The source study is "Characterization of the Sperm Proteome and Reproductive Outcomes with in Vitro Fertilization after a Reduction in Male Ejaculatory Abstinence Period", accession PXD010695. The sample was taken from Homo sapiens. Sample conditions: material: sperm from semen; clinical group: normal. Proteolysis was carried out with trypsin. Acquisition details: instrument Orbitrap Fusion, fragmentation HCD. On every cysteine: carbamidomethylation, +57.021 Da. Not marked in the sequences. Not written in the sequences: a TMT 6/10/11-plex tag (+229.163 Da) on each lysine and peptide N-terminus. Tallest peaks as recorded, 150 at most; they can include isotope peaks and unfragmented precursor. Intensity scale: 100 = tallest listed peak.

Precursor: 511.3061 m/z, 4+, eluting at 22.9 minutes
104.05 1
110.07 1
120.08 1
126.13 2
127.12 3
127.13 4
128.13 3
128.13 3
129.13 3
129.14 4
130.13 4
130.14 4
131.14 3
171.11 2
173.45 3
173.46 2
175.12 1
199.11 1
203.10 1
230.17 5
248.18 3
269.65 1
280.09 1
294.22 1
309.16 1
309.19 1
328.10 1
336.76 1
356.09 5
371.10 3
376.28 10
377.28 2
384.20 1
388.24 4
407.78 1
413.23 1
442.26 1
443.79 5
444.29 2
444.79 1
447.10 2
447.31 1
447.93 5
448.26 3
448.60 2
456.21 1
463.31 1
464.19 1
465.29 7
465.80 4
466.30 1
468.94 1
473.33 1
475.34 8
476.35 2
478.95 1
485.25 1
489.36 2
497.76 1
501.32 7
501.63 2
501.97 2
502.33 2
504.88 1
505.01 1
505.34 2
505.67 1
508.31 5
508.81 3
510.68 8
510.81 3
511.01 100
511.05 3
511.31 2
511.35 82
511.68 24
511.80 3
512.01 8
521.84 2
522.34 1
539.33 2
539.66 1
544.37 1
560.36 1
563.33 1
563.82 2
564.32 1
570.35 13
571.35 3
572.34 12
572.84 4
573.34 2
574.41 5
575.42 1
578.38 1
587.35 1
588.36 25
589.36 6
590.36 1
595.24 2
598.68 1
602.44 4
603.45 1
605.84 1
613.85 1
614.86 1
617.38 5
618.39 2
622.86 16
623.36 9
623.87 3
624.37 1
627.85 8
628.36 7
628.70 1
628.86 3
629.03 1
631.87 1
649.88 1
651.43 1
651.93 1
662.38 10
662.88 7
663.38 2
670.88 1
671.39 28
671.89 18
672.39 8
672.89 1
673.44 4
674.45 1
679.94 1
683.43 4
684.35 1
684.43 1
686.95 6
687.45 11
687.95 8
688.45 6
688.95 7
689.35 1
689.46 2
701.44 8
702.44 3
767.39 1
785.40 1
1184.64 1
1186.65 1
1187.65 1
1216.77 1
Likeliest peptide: SALSLPTQELRPGSK
Match confidence: 99%
Alternatives: none
Mass error: +0.8 ppm
Intensity explained: 43%
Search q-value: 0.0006
Protein match: EF-hand calcium-binding domain-containing protein 6 (EFCAB6, Q5THR3)
Residues: 1273-1287
Protein's organism: Homo sapiens
Observed mass: 2041.195 Da
Order not shown by the fragments: S1-A2, L10-R11, P12-G13
Matched peaks: 126.13 reporter, 127.12 reporter, 127.13 reporter, 128.13 reporter, 128.13 reporter, 129.13 reporter, 129.14 reporter, 130.13 reporter, 130.14 reporter, 131.14 reporter, 171.11 int PT-28, 199.11 int PT, 230.17 cleaved tag, 309.19 y4^2, 376.28 y1, 377.28 y1+i, 388.24 b2, 443.79 y6^2, 444.29 y6^2+i, 444.79 y6^2+2i, 447.93 y10^3, 448.26 y10^3+i, 448.60 y10^3+2i, 456.21 int PTQE, 463.31 y2, 473.33 a3, 501.32 b3, 502.33 b3+i, 508.31 y7^2, 508.81 y7^2+i, 560.36 a4, 563.33 y8-18^2, 563.82 y8-17^2, 564.32 y8-17^2+i, 570.35 b4-18, 571.35 b4-18+i, 572.34 y8^2, 572.84 y8^2+i, 573.34 y8^2+2i, 588.36 b4, 589.36 b4+i, 590.36 b4+2i, 613.85 y9-18^2, 617.38 y4, 618.39 y4+i, 622.86 y9^2, 623.36 y9^2+i, 623.87 y9^2+2i, 624.37 y9^2+3i, 662.38 y10-18^2, 662.88 y10-18^2+i, 663.38 y10-18^2+2i, 671.39 y10^2, 671.89 y10^2+i, 672.39 y10^2+2i, 672.89 y10^2+3i, 673.44 a5, 674.45 a5+i, 683.43 b5-18, 684.43 b5-18+i, 701.44 b5, 702.44 b5+i